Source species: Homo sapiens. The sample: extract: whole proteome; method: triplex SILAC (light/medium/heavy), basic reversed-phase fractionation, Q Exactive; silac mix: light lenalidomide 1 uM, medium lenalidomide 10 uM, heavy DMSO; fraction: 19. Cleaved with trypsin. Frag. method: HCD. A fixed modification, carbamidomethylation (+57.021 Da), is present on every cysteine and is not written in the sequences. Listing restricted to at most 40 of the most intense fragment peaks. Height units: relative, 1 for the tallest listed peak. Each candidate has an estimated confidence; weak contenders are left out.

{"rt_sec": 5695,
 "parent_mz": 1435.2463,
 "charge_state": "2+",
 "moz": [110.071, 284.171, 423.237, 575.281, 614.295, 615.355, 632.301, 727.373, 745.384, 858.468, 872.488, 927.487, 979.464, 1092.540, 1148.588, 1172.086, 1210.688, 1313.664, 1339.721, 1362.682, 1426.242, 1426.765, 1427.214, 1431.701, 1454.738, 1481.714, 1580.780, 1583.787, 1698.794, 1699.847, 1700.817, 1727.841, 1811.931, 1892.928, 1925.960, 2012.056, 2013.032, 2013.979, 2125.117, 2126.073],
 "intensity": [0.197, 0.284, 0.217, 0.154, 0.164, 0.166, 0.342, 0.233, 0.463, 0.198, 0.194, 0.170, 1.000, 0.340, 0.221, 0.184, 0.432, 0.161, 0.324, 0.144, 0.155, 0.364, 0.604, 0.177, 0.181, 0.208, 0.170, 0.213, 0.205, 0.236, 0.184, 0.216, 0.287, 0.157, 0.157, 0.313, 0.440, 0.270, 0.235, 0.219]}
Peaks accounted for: 284.171: y2 +HK; 615.355: y5 +FAL; 872.488: y7 +KE; 1210.688: y10 +PQL; 1339.721: y11 +E; 1454.738: y12 +D; 1583.787: y13 +E; 1698.794: y14 +D; 1811.931: y15 +L; 2012.056: y17 +SL; 2125.117: y18 +I; 575.281: b6; 632.301: b7 +G; 745.384: b8 +I; 858.468: b9 +I; 2126.073: b20; 614.295: b7-18; 727.373: b8-18; 927.487: b10-18; 1426.242: p-18^2; 110.071: immonium H
Best hit: MITSAAGIISLLDEDEPQLKEFALHK
Estimated confidence: 0.99
Calculated mass: 2868.4943 Da
Error: -5.7 ppm
Share of listed intensity explained: 48%
Source protein: 26S proteasome non-ATPase regulatory subunit 1 (PSMD1, Q99460)
Organism: Homo sapiens
Observed mass: 2868.478 Da
Residues the ladder does not order: M1-A6, S10-L11, P17-L19, F22-L24, H25-K26